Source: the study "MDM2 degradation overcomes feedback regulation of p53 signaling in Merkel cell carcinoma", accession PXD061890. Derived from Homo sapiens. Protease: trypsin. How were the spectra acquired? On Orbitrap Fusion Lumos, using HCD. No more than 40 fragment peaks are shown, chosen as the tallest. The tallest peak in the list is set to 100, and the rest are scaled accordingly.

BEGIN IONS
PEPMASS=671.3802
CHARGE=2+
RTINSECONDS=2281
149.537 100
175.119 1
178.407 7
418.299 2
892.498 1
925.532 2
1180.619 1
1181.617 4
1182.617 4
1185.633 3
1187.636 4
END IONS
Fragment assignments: 175.12 (y(1) +R)
ID: [TMTpro]-MLVENLYR [0.60] / something unlisted [0.40]